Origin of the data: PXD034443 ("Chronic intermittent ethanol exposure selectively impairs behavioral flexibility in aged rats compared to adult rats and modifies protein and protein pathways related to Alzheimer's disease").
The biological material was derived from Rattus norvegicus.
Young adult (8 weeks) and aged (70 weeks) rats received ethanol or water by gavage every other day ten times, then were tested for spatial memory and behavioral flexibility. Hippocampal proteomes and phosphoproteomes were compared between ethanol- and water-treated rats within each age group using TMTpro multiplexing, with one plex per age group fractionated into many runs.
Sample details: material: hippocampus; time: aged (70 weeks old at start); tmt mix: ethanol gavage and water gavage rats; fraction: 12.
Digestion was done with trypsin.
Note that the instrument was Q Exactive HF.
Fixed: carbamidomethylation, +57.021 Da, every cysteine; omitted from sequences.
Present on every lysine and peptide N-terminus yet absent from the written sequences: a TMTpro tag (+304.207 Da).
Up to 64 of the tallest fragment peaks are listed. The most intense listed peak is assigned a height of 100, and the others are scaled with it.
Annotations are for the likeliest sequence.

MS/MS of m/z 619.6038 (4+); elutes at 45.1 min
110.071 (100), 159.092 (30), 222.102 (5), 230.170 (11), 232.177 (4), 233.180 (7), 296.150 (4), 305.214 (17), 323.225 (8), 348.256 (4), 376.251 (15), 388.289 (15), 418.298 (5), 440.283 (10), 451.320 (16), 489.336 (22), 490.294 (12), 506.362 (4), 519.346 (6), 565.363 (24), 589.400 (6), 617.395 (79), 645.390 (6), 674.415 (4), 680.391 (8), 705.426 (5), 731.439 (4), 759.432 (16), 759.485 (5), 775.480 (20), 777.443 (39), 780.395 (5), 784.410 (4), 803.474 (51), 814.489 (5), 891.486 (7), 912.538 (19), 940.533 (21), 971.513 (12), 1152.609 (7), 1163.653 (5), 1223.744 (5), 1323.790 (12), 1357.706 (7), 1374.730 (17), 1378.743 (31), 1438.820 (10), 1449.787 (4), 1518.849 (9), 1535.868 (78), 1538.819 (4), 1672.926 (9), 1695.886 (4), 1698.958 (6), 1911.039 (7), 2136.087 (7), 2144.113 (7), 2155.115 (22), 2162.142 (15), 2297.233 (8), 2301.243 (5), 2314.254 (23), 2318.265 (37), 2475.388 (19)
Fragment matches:
y1 +K	451.320
y2 +N	565.363
y3 +D	680.391
y4 +P	777.443
y5 +N	891.486
y6 +K	1323.790
y7 +D	1438.820
y8 +P	1535.868
y9 +H	1672.926
b1 +A	376.251
b2 +L	489.336
b3 +Q	617.395
b4 +W	803.474
b5 +H	940.533
b7 +PD	1152.609
b9 +KN	1698.958
b11 +PD	1911.039
y4-H2O	759.432
y8-NH3	1518.849
a1	348.256
a3	589.400
a4	775.480
a5	912.538
precursor	2475.388
int. PDK	645.390
int. PDKNPD	971.513
immonium H	110.071
immonium W	159.092
tag ion	305.214
Putative peptide: ALQWHPDKNPDNK [0.99]
Mods: only the fixed ones; Formula: C93[13C]21H178N24[15N]6O30; Theoretical neutral mass: 2474.3852 Da; Precursor mass error: +0.4 ppm; Bonds covered: 12 of 12; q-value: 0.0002; Measured neutral mass: 2474.386 Da